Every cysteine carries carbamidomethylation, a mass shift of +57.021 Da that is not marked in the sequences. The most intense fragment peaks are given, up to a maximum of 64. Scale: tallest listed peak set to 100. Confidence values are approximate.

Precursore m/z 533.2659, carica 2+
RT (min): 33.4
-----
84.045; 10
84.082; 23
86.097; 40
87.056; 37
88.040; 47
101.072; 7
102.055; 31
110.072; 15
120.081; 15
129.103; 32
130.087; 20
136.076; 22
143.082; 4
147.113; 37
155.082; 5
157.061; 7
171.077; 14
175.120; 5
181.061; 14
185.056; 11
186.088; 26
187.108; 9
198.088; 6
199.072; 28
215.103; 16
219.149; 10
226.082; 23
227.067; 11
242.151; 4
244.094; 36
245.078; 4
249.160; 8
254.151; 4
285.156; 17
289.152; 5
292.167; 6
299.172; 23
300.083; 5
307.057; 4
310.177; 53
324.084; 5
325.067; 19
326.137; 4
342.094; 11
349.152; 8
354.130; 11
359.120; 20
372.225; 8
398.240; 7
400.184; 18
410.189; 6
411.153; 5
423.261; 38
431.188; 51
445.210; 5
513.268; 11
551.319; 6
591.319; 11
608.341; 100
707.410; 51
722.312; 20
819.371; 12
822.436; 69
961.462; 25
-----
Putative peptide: NEDVGQLYK (99%)
PTMs: none | Chemical formula: C46H72N12O17 | Monoisotopic mass: 1064.5138 Da | Precursor mass error: +3.2 ppm | Cleavages seen: 7 of 8 | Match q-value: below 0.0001 | Protein match: Universal stress family protein (FUT82_10575, A0A0B7GYU9) | Order not fixed by the main ion series: N1-E2
Identified fragments: 147.113 -> y(1), 310.177 -> y(2), 423.261 -> y(3), 551.319 -> y(4), 608.341 -> y(5), 707.410 -> y(6), 822.436 -> y(7), 244.094 -> b(2), 359.120 -> b(3), 129.103 -> y(1)-H2O, 130.087 -> y(1)-NH3, 292.167 -> y(2)-H2O, 591.319 -> y(5)-NH3, 226.082 -> b(2)-H2O, 227.067 -> b(2)-NH3, 342.094 -> b(3)-NH3, 87.056 -> a(1), 186.088 -> internal-GQ, 187.108 -> internal-DV-CO, 215.103 -> internal-DV, 242.151 -> internal-QL, 245.078 -> internal-ED, 285.156 -> internal-VGQ, 299.172 -> internal-GQL, 398.240 -> internal-VGQL, 400.184 -> internal-DVGQ, 84.045 -> E-H2O immonium, 84.082 -> K-NH3 immonium, 86.097 -> L/I immonium, 88.040 -> D immonium, 101.072 -> Q immonium, 102.055 -> E immonium, 136.076 -> Y immonium

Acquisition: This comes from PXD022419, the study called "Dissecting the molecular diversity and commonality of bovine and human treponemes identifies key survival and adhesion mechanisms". Cell pellets lysed in SDS/DTT with heating and sonication, FASP digestion with trypsin, desalted; nanoLC on a 50 cm C18 column with a 90 min gradient; Q Exactive data-dependent top-10 HCD. Conditions of this sample: organism: Treponema phagedenis; material: cell pellet. Proteolysis was carried out with trypsin. Spectra were acquired on Q Exactive.